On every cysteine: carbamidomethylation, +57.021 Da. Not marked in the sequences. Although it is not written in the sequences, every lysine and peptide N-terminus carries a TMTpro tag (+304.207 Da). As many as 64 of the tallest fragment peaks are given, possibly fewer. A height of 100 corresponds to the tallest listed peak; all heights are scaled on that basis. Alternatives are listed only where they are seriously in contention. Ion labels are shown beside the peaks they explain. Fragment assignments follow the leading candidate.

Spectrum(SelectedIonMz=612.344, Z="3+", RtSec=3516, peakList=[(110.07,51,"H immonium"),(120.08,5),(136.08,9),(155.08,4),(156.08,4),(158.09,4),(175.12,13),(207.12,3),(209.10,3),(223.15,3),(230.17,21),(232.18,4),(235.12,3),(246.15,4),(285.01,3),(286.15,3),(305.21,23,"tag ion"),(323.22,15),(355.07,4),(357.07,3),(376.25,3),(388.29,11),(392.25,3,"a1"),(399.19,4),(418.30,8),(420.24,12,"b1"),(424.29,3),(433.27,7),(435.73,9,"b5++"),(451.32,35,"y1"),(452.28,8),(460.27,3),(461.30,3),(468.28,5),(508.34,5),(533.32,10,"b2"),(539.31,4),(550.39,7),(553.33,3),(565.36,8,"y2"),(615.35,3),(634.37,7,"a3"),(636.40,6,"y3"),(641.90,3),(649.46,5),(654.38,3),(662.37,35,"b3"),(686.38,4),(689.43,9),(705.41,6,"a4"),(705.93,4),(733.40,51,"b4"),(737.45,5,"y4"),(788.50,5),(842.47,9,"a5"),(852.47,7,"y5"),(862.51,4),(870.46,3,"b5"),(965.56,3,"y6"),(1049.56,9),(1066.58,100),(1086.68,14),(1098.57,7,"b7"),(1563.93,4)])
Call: DLEAHIDTANK
ID confidence: 99%
Competing matches: -
Mods: only the fixed ones | Calculated monoisotopic mass: 1834.0082 Da | Explained intensity: 45% | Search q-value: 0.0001 | Protein match: Myosin-9 (Myh9, Q8VDD5) | Position in protein: 1621-1631 | Neutral mass: 1834.010 Da

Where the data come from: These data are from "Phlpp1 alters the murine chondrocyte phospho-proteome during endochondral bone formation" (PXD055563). Organism: Mus musculus. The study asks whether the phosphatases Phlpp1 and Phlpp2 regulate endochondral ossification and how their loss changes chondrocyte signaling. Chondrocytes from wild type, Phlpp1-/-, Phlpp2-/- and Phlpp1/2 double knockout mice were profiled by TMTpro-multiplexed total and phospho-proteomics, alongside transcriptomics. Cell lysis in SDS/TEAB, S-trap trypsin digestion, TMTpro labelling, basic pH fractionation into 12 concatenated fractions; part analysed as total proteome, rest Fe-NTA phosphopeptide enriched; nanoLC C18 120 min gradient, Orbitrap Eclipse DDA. Conditions of this sample: material: chondrocytes; extract: total protein (unenriched); fraction: 08. Digestion of the proteins employed trypsin.